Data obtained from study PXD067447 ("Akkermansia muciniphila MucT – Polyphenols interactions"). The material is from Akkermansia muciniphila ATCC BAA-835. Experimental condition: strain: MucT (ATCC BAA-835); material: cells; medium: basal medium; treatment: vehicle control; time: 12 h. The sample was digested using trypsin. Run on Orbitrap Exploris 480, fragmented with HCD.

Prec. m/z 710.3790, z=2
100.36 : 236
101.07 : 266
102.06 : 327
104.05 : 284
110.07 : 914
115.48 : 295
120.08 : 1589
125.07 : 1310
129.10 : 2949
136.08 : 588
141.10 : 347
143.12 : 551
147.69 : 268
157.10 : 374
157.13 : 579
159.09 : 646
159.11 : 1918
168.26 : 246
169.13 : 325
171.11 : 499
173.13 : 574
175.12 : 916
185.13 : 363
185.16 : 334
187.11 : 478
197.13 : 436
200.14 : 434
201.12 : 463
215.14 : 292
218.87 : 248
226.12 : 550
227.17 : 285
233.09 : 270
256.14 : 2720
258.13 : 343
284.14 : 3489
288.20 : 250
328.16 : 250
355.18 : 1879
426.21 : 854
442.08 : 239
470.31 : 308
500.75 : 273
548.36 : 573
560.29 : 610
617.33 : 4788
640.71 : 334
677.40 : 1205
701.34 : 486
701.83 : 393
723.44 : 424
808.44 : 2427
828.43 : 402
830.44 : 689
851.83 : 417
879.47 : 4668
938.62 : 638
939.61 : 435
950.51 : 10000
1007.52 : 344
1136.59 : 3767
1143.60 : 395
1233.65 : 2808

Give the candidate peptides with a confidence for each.
SVPWAAMEFLLR
Match confidence: 99%
Lower-ranked matches: none in contention

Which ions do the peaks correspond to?
| m/z | ion |
|---|---|
| 102.06 | immonium E |
| 104.05 | immonium M |
| 120.08 | immonium F |
| 159.09 | immonium W |
| 159.11 | a2+ |
| 169.13 | internal-VP-CO |
| 175.12 | y1+ |
| 187.11 | b2+ |
| 197.13 | internal-VP |
| 256.14 | internal-PW-CO |
| 284.14 | internal-PW |
| 288.20 | y2+ |
| 355.18 | internal-PWA |
| 426.21 | internal-PWAA |
| 548.36 | y4+ |
| 560.29 | y9-NH3++ |
| 617.33 | y10++ |
| 677.40 | y5+ |
| 808.44 | y6+ |
| 879.47 | y7+ |
| 950.51 | y8+ |
| 1136.59 | y9+ |
| 1233.65 | y10+ |

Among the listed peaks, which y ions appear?
y1, y2, y4, y5, y6, y7, y8, y9 and y10.

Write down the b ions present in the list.
b2.

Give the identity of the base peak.
m/z 950.51 is assigned as y8+, that is, the last 8 residues (AAMEFLLR), charge 1+.